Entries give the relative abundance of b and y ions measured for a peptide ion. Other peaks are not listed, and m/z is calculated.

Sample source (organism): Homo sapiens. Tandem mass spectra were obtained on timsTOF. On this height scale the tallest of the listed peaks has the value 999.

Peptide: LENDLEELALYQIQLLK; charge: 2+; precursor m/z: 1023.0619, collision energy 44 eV
* 373.281:181 (y3)
* 472.204:563 (b4)
* 501.340:396 (y4)
* 585.288:838 (b5)
* 614.424:999 (y5)
* 714.330:261 (b6)
* 742.482:530 (y6)
* 843.373:490 (b7)
* 905.545:342 (y7)
* 956.457:563 (b8)
* 1018.630:362 (y8)
* 1027.494:315 (b9)
* 1089.667:912 (y9)
* 1140.578:798 (b10)
* 1202.751:456 (y10)
* 1331.793:315 (y11)
* 1460.836:309 (y12)
* 1544.784:456 (b13)

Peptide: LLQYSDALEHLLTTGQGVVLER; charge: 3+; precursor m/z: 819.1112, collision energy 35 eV
* 227.175:369 (b2)
* 304.162:210 (y2)
* 355.234:769 (b3)
* 400.735:156 (y7^2)
* 417.246:367 (y3)
* 429.246:290 (y8^2)
* 479.769:208 (y9^2)
* 516.314:380 (y4)
* 518.297:212 (b4)
* 530.293:539 (y10^2)
* 585.793:300 (b10^2)
* 605.329:114 (b5)
* 615.382:304 (y5)
* 642.335:516 (b11^2)
* 643.377:177 (y12^2)
* 672.404:999 (y6)
* 698.877:349 (b12^2)
* 711.907:168 (y13^2)
* 720.356:132 (b6)
* 749.401:416 (b13^2)
* 776.428:270 (y14^2)
* 791.393:215 (b7)
* 799.925:154 (b14^2)
* 800.462:338 (y7)
* 828.436:154 (b15^2)
* 832.970:304 (y15^2)
* 857.484:527 (y8)
* 868.489:232 (y16^2)
* 892.465:297 (b16^2)
* 904.477:230 (b8)
* 920.976:266 (b17^2)
* 926.002:159 (y17^2)
* 958.532:246 (y9)
* 969.518:661 (y18^2)
* 970.510:309 (b18^2)
* 1033.520:177 (b9)
* 1051.050:802 (y19^2)
* 1059.579:268 (y10)
* 1076.586:201 (b20^2)
* 1115.079:384 (y20^2)
* 1141.107:165 (b21^2)
* 1170.579:185 (b10)
* 1171.621:188 (y21^2)
* 1172.663:89 (y11)
* 1285.747:125 (y12)
* 1396.747:183 (b12)
* 1422.806:78 (y13)
* 1497.795:85 (b13)
* 1598.842:85 (b14)

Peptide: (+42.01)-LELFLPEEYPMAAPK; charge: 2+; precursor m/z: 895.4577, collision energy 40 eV
* 285.145:237 (b2)
* 315.203:281 (y3)
* 398.229:929 (b3)
* 545.297:438 (b4)
* 614.333:174 (y6)
* 658.381:488 (b5)
* 777.396:575 (y7)
* 884.476:144 (b7)
* 906.439:134 (y8)
* 1035.482:184 (y9)
* 1132.534:999 (y10)
* 1176.582:180 (b9)
* 1245.618:194 (y11)
* 1392.687:124 (y12)

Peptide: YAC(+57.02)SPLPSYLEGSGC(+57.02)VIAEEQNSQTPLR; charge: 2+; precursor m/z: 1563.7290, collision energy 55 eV
* 385.256:372 (y3)
* 692.307:999 (b6)
* 701.394:186 (y6)
* 943.496:491 (y8)
* 1039.455:457 (b9)
* 1072.538:517 (y9)
* 1272.618:686 (y11)
* 1385.702:279 (y12)

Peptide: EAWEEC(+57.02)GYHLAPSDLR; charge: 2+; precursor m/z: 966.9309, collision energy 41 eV
* 403.230:646 (y3)
* 587.315:999 (y5)
* 645.251:422 (b5)
* 658.352:766 (y6)
* 771.436:319 (y7)
* 1071.558:396 (y9)
* 1162.426:801 (b9)
* 1275.510:327 (b10)
* 1288.610:723 (y11)

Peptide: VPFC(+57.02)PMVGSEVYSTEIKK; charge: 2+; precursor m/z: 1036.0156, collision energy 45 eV
* 504.228:300 (b4)
* 831.389:309 (b7)
* 1104.485:455 (b10)
* 1240.642:999 (y11)
* 1339.710:309 (y12)
* 1567.804:503 (y14)

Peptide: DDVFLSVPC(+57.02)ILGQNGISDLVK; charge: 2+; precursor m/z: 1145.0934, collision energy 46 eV
* 246.181:476 (y2)
* 330.130:411 (b3)
* 474.292:318 (y4)
* 477.198:649 (b4)
* 561.324:313 (y5)
* 590.282:887 (b5)
* 674.408:313 (y6)
* 677.314:854 (b6)
* 731.430:271 (y7)
* 776.383:999 (b7)
* 845.473:789 (y8)
* 873.435:219 (b8)
* 973.531:369 (y9)
* 1030.553:845 (y10)
* 1033.466:201 (b9)
* 1143.637:378 (y11)
* 1146.550:331 (b10)
* 1256.721:247 (y12)
* 1259.634:215 (b11)
* 1416.752:252 (y13)
* 1513.804:467 (y14)
* 1612.873:411 (y15)
* 1699.905:191 (y16)